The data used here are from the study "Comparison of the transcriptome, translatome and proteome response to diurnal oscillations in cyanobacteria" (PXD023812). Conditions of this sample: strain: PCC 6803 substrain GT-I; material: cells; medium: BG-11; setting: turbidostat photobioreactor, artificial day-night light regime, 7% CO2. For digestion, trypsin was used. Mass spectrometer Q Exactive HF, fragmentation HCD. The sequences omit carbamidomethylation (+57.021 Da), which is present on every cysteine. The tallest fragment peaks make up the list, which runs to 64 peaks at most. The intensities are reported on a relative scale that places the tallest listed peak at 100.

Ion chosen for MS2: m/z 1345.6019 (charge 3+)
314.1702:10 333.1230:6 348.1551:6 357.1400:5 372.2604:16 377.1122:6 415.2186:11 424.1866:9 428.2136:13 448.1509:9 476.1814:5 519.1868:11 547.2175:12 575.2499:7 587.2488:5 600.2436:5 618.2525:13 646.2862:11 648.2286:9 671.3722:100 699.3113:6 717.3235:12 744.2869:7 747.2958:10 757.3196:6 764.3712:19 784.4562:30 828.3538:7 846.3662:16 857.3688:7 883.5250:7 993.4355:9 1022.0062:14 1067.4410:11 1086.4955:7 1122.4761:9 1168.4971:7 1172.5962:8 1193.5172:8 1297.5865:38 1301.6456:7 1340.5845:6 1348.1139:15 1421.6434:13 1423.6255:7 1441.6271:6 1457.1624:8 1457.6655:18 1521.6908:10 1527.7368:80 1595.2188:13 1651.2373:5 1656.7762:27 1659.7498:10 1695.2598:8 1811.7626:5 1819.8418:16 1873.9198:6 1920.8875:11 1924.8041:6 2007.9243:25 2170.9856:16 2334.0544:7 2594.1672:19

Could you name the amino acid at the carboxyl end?
Lysine, K.

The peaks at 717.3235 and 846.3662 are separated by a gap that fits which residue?
Observed 129.0427, residue mass 129.0426, matched to glutamate (E).

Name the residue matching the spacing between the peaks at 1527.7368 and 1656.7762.
Delta = 129.0394; match: glutamate (E) (residue mass 129.0426).

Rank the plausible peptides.
VVDTCAAEFEAFTPYYYSTYEPEECEVLPSDKPK
Match confidence: almost certain, 99%

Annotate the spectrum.
ion	m/z
b3	314.1702
internal-TCA	333.1230
internal-AEF	348.1551
y3	372.2604
internal-DTC	377.1122
b4	415.2186
internal-PYY	424.1866
internal-PSDK	428.2136
internal-DTCA	448.1509
internal-VDTC	476.1814
b5	575.2499
internal-PYYY	587.2488
b6	646.2862
y6	671.3722
b7-H2O	699.3113
b7	717.3235
internal-PEECEV	744.2869
y13²⁺	764.3712
y7	784.4562
b8-H2O	828.3538
b8	846.3662
y8	883.5250
b9	993.4355
b10	1122.4761
y10	1172.5962
b11	1193.5172
y21²⁺	1297.5865
y11	1301.6456
b12	1340.5845
y22²⁺	1348.1139
y23²⁺	1421.6434
b13-H2O	1423.6255
b13	1441.6271
y24²⁺	1457.1624
y24²⁺ isotope	1457.6655
y25²⁺	1521.6908
y13	1527.7368
y26²⁺	1595.2188
y27-NH3²⁺	1651.2373
y14	1656.7762
y27²⁺	1659.7498
y28²⁺	1695.2598
y15	1819.8418
y16	1920.8875
y17	2007.9243
y18	2170.9856
y19	2334.0544
y21	2594.1672

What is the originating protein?
Carbamoyl phosphate synthase large chain (carB, Q55756), residues 527 to 560.

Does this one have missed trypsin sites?
None.

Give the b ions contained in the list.
b3, b4, b5, b6, b7, b8, b9, b10, b11, b12 and b13.

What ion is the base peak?
The signal at m/z 671.3722 corresponds to y6, namely the last 6 residues (PSDKPK), charge 1+.